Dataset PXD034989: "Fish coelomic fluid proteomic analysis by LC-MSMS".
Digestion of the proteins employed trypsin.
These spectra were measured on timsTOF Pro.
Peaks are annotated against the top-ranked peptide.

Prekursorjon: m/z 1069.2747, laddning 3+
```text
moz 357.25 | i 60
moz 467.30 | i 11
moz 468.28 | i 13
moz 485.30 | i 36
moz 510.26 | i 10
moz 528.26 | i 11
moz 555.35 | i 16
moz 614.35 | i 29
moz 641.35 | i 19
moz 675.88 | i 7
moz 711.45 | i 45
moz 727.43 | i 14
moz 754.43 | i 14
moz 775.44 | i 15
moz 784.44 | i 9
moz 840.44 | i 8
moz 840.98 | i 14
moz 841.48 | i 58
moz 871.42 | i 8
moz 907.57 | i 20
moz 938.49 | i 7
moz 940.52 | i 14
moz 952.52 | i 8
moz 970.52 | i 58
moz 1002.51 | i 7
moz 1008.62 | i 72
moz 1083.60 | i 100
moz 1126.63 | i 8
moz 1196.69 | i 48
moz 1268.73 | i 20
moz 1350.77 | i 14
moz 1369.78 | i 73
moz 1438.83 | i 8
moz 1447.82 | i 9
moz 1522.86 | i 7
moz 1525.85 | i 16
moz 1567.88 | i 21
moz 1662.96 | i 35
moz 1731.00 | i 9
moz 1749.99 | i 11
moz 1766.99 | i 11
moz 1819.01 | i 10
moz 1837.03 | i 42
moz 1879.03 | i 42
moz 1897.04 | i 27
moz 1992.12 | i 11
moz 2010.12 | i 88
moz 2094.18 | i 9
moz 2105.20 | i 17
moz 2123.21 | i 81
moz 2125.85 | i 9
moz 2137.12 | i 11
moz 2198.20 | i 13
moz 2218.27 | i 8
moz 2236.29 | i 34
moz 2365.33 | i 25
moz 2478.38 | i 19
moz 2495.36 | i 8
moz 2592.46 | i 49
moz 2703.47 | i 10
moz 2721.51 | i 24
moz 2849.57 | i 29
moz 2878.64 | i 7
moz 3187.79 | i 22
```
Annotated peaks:
mz,ion
357.25,y3
485.30,y4
614.35,y5
727.43,y6
841.48,y7
970.52,y8
1083.60,y9
1196.69,y10
1525.85,y13
1837.03,y16
2198.20,y19
2495.36,y22
555.35,b5
711.45,b6
907.57,b8
1008.62,b9
1268.73,b11
1369.78,b12
1567.88,b14
784.44,b14++
840.98,b15++
1897.04,b17
2010.12,b18
2123.21,b19
2236.29,b20
2365.33,b21
2592.46,b23
2721.51,b24
2849.57,b25
467.30,y4-H2O
468.28,y4-NH3
952.52,y8-H2O
1819.01,y16-H2O
775.44,b14-H2O++
1662.96,b15-H2O
1749.99,b16-H2O
1879.03,b17-H2O
940.52,b17-NH3++
1992.12,b18-H2O
2105.20,b19-H2O
2218.27,b20-H2O
2703.47,b24-H2O
528.26,internal PTLSE
641.35,internal PTLSEL
Best match: TVQLLRPVTPYTPTLSELIIENIEQPLK, firm, 99%
Mods: none; Formula: C147H245N35O44; Monoisotopic mass: 3204.8010 Da; Intensity explained: 87%; Cleavages seen: 17 of 27; Neutral mass: 3204.802 Da